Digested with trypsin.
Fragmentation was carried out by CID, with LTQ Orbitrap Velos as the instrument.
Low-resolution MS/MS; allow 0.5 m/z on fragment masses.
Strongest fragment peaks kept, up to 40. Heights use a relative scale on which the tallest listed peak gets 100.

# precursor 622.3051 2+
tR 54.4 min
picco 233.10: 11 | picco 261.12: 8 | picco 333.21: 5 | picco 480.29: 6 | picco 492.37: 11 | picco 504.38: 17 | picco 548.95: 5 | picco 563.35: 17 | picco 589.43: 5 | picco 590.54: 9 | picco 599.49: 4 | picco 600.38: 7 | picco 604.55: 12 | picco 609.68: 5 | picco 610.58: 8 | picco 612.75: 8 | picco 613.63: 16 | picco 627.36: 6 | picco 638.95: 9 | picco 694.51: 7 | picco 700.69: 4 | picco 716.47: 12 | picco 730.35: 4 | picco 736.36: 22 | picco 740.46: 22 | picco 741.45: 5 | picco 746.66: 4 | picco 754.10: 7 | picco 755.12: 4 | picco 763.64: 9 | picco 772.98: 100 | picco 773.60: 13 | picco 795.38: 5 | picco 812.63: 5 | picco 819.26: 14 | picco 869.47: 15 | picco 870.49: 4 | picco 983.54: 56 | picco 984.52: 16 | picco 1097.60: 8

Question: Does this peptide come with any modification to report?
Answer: Yes. Modification entry: oxidation on M7.

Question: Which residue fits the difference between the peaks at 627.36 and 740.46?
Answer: The step is 113.10; leucine or isoleucine (L/I) has residue mass 113.08 and matches it.

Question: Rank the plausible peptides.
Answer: FLNEIFM[Oxidation]GEK
Certainty: 0.99
Also possible: none

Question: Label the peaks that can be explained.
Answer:
m/z 333.21: y3
m/z 480.29: y4
m/z 627.36: y5
m/z 740.46: y6
m/z 869.47: y7
m/z 983.54: y8
m/z 492.37: y8++
m/z 548.95: y9++
m/z 261.12: b2
m/z 504.38: b4
m/z 1097.60: b9
m/z 599.49: b5-H2O
m/z 600.38: b5-NH3
m/z 589.43: a5
m/z 613.63: p-H2O++
m/z 741.45: y6 M+1
m/z 870.49: y7 M+1
m/z 984.52: y8 M+1

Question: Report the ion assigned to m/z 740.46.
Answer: mz=740.46; ion=y6; description=the last 6 residues (IFMGEK), charge 1+